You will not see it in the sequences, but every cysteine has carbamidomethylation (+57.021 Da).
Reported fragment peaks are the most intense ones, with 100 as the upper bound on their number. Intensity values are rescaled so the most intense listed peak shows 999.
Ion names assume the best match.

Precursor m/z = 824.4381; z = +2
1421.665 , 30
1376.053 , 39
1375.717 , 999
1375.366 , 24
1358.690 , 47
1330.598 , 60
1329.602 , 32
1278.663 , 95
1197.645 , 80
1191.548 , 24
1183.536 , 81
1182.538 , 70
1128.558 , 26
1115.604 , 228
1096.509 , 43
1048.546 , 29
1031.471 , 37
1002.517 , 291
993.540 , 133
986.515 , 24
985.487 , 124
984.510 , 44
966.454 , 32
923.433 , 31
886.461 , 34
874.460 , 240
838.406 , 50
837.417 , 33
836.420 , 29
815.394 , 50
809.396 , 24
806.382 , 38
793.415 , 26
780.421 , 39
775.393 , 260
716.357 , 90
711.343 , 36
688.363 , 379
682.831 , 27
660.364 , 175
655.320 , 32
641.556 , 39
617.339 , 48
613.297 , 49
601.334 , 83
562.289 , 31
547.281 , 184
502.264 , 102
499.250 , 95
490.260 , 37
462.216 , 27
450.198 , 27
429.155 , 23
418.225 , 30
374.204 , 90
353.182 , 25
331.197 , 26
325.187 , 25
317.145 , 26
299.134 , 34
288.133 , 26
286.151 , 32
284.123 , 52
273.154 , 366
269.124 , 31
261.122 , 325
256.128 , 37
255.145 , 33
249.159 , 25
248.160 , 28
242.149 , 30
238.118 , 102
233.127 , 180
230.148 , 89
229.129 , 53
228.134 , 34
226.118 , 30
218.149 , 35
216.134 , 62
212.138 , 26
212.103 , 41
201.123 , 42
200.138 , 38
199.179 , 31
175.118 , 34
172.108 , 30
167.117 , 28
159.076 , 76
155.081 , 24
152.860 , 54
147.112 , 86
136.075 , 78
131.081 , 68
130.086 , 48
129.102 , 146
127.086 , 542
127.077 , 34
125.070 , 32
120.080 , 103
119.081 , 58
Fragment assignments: 175.118 = y(1) +R | 1115.604 = y(10) | 1278.663 = y(11) +Y | 1375.717 = y(12) +P | 688.363 = y(12)++ | 273.154 = b(3) +KGS | 1358.690 = y(12)-NH3 | 255.145 = b(3)-H2O | 256.128 = b(3)-NH3 | 353.182 = b(4)-NH3 | 136.075 = immonium Y
Putative peptide: KGSPYHTGQLHPAVR
Confidence in the match: probable
PTMs: none; Chemical formula: C73H114N24O20; Calculated monoisotopic mass: 1646.8641 Da; Intensity explained: 28%; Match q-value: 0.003; Measured neutral mass: 1646.862 Da

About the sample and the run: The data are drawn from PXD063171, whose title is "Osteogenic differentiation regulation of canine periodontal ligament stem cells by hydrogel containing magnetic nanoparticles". The sample material stems from Canis lupus lupus. Recorded for this sample: material: periodontal ligament stem cells. The peptides come from proteins digested with trypsin. Acquisition was done on Q Exactive.